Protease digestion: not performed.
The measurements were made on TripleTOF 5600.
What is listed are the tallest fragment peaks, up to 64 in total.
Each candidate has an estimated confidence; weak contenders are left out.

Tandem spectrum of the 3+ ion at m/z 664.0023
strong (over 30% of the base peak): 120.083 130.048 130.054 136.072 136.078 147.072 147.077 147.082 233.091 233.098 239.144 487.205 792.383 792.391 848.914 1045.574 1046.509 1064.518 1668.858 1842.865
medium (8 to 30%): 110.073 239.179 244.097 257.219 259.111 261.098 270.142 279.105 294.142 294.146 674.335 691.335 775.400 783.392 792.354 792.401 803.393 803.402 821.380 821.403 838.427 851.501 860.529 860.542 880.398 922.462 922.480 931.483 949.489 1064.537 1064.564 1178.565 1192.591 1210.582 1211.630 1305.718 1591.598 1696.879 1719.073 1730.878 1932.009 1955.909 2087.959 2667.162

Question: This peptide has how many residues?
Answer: A total of 16 residues.

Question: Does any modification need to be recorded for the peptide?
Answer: None.

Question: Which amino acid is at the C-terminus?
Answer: Glutamine (Q)

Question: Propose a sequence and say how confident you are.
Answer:
#1 EMLSRGFKDQIYDIFQ 0.99

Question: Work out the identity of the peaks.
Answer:
| m/z | ion |
|---|---|
| 120.08 | imm(F) |
| 130.05 | y1-NH3 |
| 136.08 | imm(Y) |
| 147.08 | y1 |
| 233.10 | a2 |
| 261.10 | b2 |
| 294.15 | y2 |
| 674.34 | b6 |
| 783.39 | b13-H2O(2+) |
| 792.38 | b13(2+) |
| 803.39 | b7-H2O |
| 821.40 | b7 |
| 848.91 | b14(2+) |
| 922.46 | b15(2+) |
| 931.48 | b8-H2O |
| 949.49 | b8 |
| 1046.51 | b9-H2O |
| 1064.52 | b9 |
| 1192.59 | b10 |
| 1668.86 | a14 |
| 1696.88 | b14 |

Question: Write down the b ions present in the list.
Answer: b2, b6, b7, b8, b9, b10, b13, b14 and b15.

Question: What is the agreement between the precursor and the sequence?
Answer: The error is +9.3 ppm, given a calculated m/z of 663.9961.

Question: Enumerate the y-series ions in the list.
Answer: y1 and y2.

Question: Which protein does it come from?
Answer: Eukaryotic initiation factor 4A-I (EIF4A1, P60842), residues 186 to 201.